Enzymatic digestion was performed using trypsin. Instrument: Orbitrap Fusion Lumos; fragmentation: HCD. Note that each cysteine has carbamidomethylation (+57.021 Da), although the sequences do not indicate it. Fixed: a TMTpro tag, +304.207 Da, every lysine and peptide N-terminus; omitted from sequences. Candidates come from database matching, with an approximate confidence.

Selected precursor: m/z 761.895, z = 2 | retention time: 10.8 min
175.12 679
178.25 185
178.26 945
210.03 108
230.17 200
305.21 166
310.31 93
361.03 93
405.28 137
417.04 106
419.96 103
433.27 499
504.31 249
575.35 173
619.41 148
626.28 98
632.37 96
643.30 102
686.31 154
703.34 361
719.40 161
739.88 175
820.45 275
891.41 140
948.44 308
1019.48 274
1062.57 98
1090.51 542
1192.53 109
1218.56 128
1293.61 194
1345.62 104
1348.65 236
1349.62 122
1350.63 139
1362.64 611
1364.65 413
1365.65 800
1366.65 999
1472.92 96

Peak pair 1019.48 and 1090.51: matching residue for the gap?
The peaks are 71.03 apart, matching alanine (A) with residue mass 71.04.

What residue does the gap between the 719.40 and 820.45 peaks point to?
The gap is 101.05, which matches threonine (T), residue mass 101.05.

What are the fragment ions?
175.12  y1
703.34  y7
891.41  y9
948.44  y10
1019.48  y11
1090.51  y12
433.27  b1
504.31  b2
575.35  b3
632.37  b4
719.40  b5
820.45  b6
686.31  y7-NH3
405.28  a1
305.21  cleaved tag

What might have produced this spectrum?
QAAGSTPGTASDR - very high, 99%

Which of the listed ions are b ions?
b1, b2, b3, b4, b5 and b6.

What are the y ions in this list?
y1, y7, y9, y10, y11 and y12.

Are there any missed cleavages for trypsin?
Missed cleavages: none.